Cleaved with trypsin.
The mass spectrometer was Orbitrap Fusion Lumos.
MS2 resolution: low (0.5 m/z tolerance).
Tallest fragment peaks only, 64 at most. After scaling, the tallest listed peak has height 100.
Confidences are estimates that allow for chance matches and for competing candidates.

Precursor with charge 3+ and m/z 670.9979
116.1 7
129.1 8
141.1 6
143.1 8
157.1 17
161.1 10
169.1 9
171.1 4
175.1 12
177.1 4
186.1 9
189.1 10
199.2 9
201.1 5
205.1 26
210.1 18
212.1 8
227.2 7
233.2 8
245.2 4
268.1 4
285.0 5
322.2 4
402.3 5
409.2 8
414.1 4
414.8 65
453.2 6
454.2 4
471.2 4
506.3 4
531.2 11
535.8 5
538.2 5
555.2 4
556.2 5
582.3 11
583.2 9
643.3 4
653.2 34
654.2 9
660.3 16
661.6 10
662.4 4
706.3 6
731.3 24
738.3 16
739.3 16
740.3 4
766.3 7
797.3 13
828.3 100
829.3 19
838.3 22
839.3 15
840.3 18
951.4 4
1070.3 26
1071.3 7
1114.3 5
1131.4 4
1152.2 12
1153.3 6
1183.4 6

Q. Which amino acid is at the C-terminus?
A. R, that is, arginine.

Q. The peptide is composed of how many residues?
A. It contains 18 residues.

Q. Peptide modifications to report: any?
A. The answer is no.

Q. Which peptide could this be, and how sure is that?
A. TMGKPPVDEDIPAEEQVR
How sure: very likely
Competing matches: nothing close

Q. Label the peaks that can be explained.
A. y1-H2O 157.1; y1 175.1; b4++ 210.1; b2 233.2; y3 402.3; y7++ 414.8; y8++ 471.2; y4 531.2; b10++ 535.8; y5-NH3 643.3; y5 660.3; y6 731.3; y14++ 797.3; y7 828.3; y7 isotope 829.3; b10 1070.3; b10 isotope 1071.3; b11 1183.4

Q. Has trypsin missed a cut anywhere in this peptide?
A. No site was missed.